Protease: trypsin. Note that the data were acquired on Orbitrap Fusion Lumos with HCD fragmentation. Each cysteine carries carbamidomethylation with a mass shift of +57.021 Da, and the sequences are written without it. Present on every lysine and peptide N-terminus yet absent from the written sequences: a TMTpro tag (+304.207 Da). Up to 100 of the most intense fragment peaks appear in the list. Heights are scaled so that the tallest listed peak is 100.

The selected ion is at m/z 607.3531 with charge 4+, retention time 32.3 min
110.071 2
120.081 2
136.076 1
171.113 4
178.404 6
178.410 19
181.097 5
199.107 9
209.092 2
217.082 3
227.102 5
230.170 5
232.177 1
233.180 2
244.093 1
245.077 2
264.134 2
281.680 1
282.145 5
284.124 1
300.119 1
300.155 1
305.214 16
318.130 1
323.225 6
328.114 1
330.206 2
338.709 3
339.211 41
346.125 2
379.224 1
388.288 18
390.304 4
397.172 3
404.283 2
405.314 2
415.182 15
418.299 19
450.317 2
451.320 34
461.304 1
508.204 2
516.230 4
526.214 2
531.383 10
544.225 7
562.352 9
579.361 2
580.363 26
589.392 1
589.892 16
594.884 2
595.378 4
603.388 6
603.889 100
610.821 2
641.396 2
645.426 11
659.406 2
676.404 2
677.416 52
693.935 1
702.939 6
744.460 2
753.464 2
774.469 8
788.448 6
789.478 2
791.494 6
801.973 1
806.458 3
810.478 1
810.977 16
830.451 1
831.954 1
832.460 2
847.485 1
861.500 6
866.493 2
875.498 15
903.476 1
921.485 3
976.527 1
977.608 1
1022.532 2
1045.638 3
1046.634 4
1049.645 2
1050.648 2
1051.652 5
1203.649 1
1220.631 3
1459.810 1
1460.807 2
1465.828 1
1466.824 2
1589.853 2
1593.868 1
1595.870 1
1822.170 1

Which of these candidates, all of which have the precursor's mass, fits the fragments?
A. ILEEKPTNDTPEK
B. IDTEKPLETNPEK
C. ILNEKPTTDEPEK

Selected: C, ILNEKPTTDEPEK. Matched b and y ions per candidate: 8 for A, 6 for B and 18 for C.

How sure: 0.99
Ion assignments: 451.320 [y1 +K] | 580.363 [y2 +E] | 677.416 [y3 +P] | 339.211 [y3++] | 806.458 [y4 +E] | 921.485 [y5 +D] | 1022.532 [y6 +T] | 1220.631 [y8 +PT] | 610.821 [y8++] | 418.299 [b1 +I] | 531.383 [b2 +L] | 645.426 [b3 +N] | 774.469 [b4 +E] | 603.889 [b5++ +K] | 702.939 [b7++ +PT] | 753.464 [b8++ +T] | 810.977 [b9++ +D] | 875.498 [b10++ +E] | 562.352 [y2-H2O] | 281.680 [y2-H2O++] | 659.406 [y3-H2O] | 330.206 [y3-H2O++] | 788.448 [y4-H2O] | 903.476 [y5-H2O] | 594.884 [b5-H2O++] | 595.378 [b5-NH3++] | 693.935 [b7-H2O++] | 744.460 [b8-H2O++] | 801.973 [b9-H2O++] | 866.493 [b10-H2O++] | 390.304 [a1] | 171.113 [int PT-CO] | 181.097 [int PT-H2O] | 199.107 [int PT] | 209.092 [int EP-H2O] | 217.082 [int TD] | 227.102 [int EP] | 244.093 [int NE] | 245.077 [int DE] | 282.145 [int PTT-H2O] | 300.119 [int TTD-H2O] | 300.155 [int PTT] | 318.130 [int TTD] | 328.114 [int TDE-H2O] | 346.125 [int TDE] | 415.182 [int PTTD] | 544.225 [int PTTDE] | 789.478 [int LNEK] | 305.214 [cleaved tag]